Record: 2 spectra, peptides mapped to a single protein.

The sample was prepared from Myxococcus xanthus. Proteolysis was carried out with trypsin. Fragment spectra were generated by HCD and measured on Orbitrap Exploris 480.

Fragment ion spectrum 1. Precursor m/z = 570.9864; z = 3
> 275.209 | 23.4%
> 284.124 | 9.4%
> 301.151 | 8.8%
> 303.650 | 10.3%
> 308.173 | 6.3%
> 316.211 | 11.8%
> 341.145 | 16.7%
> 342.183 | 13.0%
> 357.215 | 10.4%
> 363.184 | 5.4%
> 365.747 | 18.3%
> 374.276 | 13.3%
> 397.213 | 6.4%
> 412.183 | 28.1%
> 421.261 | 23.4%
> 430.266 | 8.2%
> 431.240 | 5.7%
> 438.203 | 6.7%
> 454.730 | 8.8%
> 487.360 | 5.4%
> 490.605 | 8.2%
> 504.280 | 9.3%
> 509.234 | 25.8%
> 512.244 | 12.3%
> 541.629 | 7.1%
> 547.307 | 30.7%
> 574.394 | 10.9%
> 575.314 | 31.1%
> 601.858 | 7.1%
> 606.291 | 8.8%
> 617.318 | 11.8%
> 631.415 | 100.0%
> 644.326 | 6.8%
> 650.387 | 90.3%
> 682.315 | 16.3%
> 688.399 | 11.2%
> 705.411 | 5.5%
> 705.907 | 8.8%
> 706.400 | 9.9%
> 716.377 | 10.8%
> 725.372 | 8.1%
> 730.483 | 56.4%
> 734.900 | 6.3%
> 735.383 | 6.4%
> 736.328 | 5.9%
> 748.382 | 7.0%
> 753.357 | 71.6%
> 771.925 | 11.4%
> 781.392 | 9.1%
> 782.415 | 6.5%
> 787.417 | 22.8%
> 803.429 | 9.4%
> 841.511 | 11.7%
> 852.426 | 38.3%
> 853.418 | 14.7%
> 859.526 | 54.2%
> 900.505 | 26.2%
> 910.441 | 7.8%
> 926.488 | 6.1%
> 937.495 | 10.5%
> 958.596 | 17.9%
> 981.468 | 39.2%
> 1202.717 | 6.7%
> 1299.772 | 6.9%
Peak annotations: 275.209 = y2+ | 374.276 = y3+ | 487.360 = y4+ | 574.394 = y5+ | 631.415 = y6+ | 316.211 = y6++ | 730.483 = y7+ | 365.747 = y7++ | 859.526 = y8+ | 430.266 = y8++ | 958.596 = y9+ | 1202.717 = y11+ | 601.858 = y11++ | 1299.772 = y12+ | 650.387 = y12++ | 771.925 = y14++ | 547.307 = y15+++ | 284.124 = b3+ | 412.183 = b4+ | 509.234 = b5+ | 606.291 = b6+ | 753.357 = b7+ | 852.426 = b8+ | 981.468 = b9+ | 841.511 = y8-H2O+ | 421.261 = y8-H2O++ | 705.411 = y13-H2O++ | 705.907 = y13-NH3++ | 736.328 = b7-NH3+ | 341.145 = PDQ internal | 342.183 = PPF internal | 357.215 = VGSI internal
Best match: APDQPPFVEVGSIVKK (0.95)

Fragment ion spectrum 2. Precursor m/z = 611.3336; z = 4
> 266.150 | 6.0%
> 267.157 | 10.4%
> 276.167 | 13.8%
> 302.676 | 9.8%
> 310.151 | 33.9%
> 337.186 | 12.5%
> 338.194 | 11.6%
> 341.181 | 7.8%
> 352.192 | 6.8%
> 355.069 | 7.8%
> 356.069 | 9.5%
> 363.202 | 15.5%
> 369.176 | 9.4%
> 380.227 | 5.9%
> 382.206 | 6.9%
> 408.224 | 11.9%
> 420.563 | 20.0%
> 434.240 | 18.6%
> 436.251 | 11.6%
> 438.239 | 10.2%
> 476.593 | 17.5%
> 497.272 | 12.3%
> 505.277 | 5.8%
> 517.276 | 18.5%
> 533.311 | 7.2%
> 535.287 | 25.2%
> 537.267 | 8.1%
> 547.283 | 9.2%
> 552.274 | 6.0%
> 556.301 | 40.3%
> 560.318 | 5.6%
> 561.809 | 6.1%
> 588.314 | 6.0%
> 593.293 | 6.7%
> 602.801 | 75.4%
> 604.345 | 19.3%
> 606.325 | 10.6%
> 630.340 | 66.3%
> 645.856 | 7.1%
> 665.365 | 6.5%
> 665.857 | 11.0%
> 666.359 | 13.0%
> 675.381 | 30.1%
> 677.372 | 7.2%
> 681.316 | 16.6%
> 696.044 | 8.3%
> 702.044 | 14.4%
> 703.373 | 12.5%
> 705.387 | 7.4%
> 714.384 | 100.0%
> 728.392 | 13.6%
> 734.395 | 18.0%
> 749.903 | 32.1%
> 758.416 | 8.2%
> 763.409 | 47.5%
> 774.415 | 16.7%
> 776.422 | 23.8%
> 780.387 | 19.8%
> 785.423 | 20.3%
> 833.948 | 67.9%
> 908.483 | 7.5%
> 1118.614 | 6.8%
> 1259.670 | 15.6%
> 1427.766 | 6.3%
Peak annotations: 310.151 = y3+ | 666.359 = y6+ | 763.409 = y7+ | 382.206 = y7++ | 1259.670 = y12+ | 630.340 = y12++ | 420.563 = y12+++ | 665.857 = y13++ | 1427.766 = y14+ | 714.384 = y14++ | 476.593 = y14+++ | 749.903 = y15++ | 785.423 = y16++ | 833.948 = y17++ | 556.301 = y17+++ | 702.044 = y22+++ | 734.395 = y23+++ | 436.251 = b5+ | 533.311 = b6+ | 604.345 = b7+ | 675.381 = b8+ | 776.422 = b9+ | 758.416 = b9-H2O+ | 266.150 = APP internal | 337.186 = AAPP internal | 341.181 = PAAT internal | 363.202 = APPP internal | 369.176 = PAAE internal | 408.224 = PAAPA internal | 434.240 = PPPAA internal | 497.272 = PAAEK internal | 505.277 = PAAPAP internal | 535.287 = PPPAAT internal | 537.267 = PAPAAE internal
Best match: VAAPPPAATPAAPAPAAEKPVEKPGH (0.99)

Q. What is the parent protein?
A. Biotin carboxyl carrier protein of acetyl-CoA carboxylase (accB, Q1D0B8).

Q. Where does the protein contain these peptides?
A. VAAPPPAATPAAPAPAAEKPVEKPGH (97-122), APDQPPFVEVGSIVKK (137-152).

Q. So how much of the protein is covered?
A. That is 42 of 199 residues, so 21%.